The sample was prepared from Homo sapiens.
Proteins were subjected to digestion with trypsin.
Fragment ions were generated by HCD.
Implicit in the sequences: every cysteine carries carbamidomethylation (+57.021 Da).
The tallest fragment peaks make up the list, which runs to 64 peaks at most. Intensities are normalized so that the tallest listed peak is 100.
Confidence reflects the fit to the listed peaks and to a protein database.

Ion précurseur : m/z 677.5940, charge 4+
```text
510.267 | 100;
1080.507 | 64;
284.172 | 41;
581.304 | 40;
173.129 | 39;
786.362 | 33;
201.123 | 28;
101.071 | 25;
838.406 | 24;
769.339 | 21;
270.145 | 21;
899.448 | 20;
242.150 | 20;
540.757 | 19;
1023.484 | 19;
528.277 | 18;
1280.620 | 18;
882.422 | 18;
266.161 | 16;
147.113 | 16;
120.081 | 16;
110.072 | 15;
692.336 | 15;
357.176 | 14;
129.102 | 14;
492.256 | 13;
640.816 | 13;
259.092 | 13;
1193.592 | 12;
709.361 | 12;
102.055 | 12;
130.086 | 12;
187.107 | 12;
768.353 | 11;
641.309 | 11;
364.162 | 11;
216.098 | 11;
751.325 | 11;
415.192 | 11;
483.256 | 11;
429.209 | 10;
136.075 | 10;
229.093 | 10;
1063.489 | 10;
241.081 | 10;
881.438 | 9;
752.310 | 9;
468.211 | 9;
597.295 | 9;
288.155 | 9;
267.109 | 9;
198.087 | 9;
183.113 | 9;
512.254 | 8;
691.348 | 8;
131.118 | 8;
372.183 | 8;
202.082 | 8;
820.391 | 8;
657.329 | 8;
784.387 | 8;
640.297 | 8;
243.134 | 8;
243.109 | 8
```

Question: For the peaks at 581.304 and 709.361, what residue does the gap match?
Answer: For a gap of 128.057, the match is glutamine (Q), with residue mass 128.059.

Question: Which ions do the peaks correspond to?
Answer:
101.071	imm Q
102.055	imm E
110.072	imm H
129.102	y(1)-H2O
130.086	y(1)-NH3
147.113	y(1)
173.129	a(2)
183.113	b(2)-H2O
198.087	internal-QS-H2O
201.123	b(2)
202.082	internal-SN
216.098	internal-QS
229.093	internal-NN
241.081	internal-EE-H2O
242.150	internal-LQ
243.109	internal-GGQ
243.134	internal-EL
259.092	internal-EE
266.161	y(2)-H2O
267.109	internal-EH
270.145	internal-SSL-H2O
284.172	y(2)
288.155	internal-SSL
364.162	internal-PEH
415.192	internal-SNNV
429.209	b(4)
492.256	y(4)-H2O
510.267	y(4)
528.277	b(5)
540.757	y(10)^2
581.304	y(5)
597.295	y(11)^2
640.297	b(6)-NH3
640.816	y(12)^2
691.348	y(6)-H2O
692.336	y(6)-NH3
709.361	y(6)
768.353	b(7)-H2O
769.339	b(7)-NH3
784.387	y(15)^2
786.362	b(7)
820.391	y(7)-H2O
838.406	y(7)
881.438	b(8)-H2O
882.422	b(8)-NH3
899.448	b(8)
1023.484	y(9)
1063.489	y(10)-NH3
1080.507	y(10)
1193.592	y(11)
1280.620	y(12)

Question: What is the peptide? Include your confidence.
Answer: LSNNVEELLQSSLSLGGQEQAPEHK (99%)

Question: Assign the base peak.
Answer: That peak, m/z 510.267, is y(4): the last 4 residues (PEHK), charge 1+.

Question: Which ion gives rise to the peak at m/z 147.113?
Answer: The peak at m/z 147.113 comes from y(1), that is, the last residue (K), charge 1+.